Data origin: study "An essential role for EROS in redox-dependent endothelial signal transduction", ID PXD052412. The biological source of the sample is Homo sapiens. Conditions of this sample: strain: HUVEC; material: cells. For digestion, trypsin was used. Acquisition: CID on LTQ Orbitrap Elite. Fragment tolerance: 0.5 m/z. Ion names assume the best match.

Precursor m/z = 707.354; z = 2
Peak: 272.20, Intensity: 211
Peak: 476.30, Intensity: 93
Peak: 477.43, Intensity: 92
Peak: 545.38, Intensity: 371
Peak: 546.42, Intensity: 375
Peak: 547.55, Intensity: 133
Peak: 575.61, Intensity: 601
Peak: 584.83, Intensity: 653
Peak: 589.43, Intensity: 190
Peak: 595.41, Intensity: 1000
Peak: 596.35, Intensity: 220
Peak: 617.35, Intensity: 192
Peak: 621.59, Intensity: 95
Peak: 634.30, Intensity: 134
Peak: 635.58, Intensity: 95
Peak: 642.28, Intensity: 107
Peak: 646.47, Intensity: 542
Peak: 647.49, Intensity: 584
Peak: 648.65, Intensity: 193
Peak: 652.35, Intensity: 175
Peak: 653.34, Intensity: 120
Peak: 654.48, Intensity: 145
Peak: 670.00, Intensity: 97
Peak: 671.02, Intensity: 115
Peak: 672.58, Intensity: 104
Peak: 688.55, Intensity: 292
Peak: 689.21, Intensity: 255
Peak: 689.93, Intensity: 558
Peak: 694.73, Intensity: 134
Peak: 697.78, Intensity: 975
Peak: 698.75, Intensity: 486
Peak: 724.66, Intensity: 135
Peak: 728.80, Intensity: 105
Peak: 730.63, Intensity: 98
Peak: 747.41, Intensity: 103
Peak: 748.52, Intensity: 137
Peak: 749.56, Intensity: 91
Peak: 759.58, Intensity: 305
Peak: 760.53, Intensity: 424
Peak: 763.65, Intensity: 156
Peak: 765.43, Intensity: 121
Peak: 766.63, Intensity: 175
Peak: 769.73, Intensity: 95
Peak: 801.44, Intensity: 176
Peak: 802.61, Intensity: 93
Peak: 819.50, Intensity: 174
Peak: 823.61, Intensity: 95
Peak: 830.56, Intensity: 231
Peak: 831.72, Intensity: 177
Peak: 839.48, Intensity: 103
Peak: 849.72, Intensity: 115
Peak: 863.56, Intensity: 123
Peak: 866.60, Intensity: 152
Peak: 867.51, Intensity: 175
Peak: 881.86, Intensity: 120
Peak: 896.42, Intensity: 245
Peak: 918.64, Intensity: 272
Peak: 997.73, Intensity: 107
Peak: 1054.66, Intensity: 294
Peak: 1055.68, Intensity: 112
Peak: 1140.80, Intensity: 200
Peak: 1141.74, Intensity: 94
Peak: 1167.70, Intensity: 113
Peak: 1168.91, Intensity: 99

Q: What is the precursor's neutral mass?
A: Result 1412.693 Da; calc: (m/z − 1.00728) × 2.

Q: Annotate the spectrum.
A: y5 595.41; b6 or y11-H2O++ 575.61; y10 1054.66; y8 896.42; y5 isotope 596.35; b8-H2O 801.44; b8 819.50; y11 1167.70; y10 isotope 1055.68; y9 997.73; y7 839.48; b8-H2O isotope 802.61

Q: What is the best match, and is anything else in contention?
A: FVLGTGDEPPPER, 99%

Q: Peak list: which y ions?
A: y5, y7, y8, y9, y10 and y11.

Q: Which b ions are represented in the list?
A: b8.